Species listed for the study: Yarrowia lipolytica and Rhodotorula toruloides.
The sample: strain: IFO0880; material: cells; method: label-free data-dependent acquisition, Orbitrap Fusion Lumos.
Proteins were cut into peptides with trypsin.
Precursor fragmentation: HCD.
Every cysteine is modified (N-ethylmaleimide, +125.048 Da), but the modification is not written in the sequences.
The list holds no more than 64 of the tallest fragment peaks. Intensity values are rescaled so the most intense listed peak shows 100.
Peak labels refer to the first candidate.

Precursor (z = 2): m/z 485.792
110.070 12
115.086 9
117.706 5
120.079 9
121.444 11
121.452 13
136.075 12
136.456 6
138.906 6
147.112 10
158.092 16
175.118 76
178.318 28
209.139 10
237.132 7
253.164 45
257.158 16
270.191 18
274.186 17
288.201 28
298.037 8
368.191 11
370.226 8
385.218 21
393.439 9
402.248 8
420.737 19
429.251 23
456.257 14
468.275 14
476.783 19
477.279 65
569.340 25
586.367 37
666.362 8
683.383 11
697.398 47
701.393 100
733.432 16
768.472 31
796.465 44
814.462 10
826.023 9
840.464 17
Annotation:
175.118 → y1
274.186 → y2
402.248 → y3
586.367 → y5
701.393 → y6
429.251 → y7++
270.191 → b2
385.218 → b3
456.257 → b4
569.340 → b5
697.398 → b6
796.465 → b7
158.092 → y1-NH3
257.158 → y2-NH3
683.383 → y6-H2O
840.464 → y7-NH3
420.737 → y7-NH3++
253.164 → b2-NH3
368.191 → b3-NH3
768.472 → a7
476.783 → precursor-H2O++
477.279 → precursor-NH3++
Best match: LRDALQVR (0.99)
Calculated monoisotopic mass: 969.5720 Da
Bond coverage: 7 of 7
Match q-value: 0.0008
Precursor neutral mass: 969.569 Da